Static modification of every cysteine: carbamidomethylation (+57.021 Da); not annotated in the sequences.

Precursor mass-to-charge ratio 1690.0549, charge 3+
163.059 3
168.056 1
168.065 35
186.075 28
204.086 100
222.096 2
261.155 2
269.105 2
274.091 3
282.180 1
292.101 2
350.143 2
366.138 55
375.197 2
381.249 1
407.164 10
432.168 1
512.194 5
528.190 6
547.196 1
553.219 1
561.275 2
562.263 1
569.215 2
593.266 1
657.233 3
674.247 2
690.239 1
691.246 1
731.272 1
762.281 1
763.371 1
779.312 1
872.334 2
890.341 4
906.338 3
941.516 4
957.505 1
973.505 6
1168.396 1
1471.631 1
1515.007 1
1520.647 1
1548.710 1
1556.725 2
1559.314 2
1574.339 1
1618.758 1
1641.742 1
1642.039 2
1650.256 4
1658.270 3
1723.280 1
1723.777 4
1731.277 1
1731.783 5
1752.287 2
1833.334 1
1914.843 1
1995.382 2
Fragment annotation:
261.155,y3 +GGK
375.197,y4 +N
561.275,y5 +W
941.516,y9
269.105,b2 +MH
432.168,b3 +Y
547.196,b4 +D
762.281,b6 +QS
890.341,b7 +Q
872.334,b7-H2O
168.065,HexNAc-2H2O
186.075,HexNAc-H2O
204.086,HexNAc
366.138,HexHexNAc
512.194,HexHexNAcFuc
528.190,Hex2HexNAc
1548.710,Y0 2+
1650.256,Y1 2+
1723.280,Y1+Fuc 2+
282.180,PIA internal
381.249,VPIA internal
1723.777,Y1+Fuc 2+ isotope
Top candidate: MHYDQSQPPYYNVTAM(ox)NVPIAVWNGGK plus an N-glycan near 1972 Da; its composition is open
ID confidence: good
Precursor neutral mass: 5067.143 Da

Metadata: Proteolysis: trypsin. These are HCD spectra.